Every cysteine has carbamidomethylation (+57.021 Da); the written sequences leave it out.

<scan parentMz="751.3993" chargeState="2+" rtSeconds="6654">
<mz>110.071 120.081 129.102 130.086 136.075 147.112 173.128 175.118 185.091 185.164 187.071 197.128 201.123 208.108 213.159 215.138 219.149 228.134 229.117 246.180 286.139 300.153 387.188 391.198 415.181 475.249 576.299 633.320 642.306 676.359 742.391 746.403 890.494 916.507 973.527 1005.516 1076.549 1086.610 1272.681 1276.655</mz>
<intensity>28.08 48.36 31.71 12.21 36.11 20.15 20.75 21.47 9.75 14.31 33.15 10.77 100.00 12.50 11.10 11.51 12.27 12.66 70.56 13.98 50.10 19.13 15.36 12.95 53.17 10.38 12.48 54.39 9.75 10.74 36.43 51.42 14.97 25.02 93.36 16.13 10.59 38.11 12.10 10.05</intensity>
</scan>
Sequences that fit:
  DLGEIGGIIGTNDVK isolated at M+1 (highly likely)
Elemental formula: C64H109N17O24
Intensity explained: 68%
Cleavages seen: 12 of 14
Precursor neutral mass: 1500.784 Da (M+1 peak)
Order not fixed by the main ion series: D1-L2, N12-D13
Fragment annotation:
y1	147.112
y2	246.180
y4	475.249
y5	576.299
y6	633.320
y7	746.403
y9	916.507
y10	973.527
y11	1086.610
y13	1272.681
b2	229.117
b3	286.139
b4	415.181
b7	642.306
y1-H2O	129.102
y1-NH3	130.086
a2	201.123
a4	387.188
internal-GE	187.071
internal-IGG	228.134
internal-LGE	300.153

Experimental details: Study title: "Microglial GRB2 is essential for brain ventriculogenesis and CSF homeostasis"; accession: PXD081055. Source species: Mus musculus. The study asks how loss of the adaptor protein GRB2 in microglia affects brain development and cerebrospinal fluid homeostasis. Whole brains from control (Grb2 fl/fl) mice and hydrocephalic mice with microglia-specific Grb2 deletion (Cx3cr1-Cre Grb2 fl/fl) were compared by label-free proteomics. Sample conditions: material: whole brain; genotype: wild type (Grb2 fl/fl control). Proteins were proteolysed with trypsin. Tandem mass spectra were obtained on Q Exactive Plus by means of HCD fragmentation.